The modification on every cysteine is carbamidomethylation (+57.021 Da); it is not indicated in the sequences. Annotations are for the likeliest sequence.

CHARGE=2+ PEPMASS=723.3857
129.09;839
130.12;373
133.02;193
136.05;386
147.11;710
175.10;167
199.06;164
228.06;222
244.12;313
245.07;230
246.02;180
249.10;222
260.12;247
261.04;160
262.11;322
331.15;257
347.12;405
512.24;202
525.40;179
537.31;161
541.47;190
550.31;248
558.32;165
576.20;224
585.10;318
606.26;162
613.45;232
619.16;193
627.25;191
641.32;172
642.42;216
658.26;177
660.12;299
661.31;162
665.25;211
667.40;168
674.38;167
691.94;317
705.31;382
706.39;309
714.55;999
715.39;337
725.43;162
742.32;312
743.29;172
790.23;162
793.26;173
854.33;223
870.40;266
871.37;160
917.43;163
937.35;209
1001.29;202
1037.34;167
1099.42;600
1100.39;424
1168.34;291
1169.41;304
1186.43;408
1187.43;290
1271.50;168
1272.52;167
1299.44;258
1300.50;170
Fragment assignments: 129.09 y(1)-H2O | 147.11 y(1) | 260.12 y(2) | 347.12 y(3) | 512.24 b(4) | 550.31 b(9)^2+ | 576.20 y(5) | 714.55 parent-H2O^2+ | 742.32 b(6) | 743.29 b(6) 13C | 870.40 b(7) | 871.37 b(7) 13C | 1099.42 b(9) | 1100.39 b(9) 13C | 1169.41 b(10)-NH3 | 1186.43 b(10) | 1187.43 b(10) 13C | 1299.44 b(11) | 1300.50 b(11) 13C
Peptide: IRELTEQNDSLK
Chance of being right: 99%
Modified residues: none | Chemical formula: C60H104N18O23 | Bonds covered: 6 of 11

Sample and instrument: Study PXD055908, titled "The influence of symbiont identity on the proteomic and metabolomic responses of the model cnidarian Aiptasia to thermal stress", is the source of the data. This one is from Exaiptasia diaphana. Recorded for this sample: material: host tissue fraction (symbionts removed). Proteins were subjected to digestion with trypsin. The peptide ions were fragmented by HCD; the mass spectrometer was Orbitrap Fusion Lumos. Fragments were measured at unit resolution, so match them within 0.5 m/z.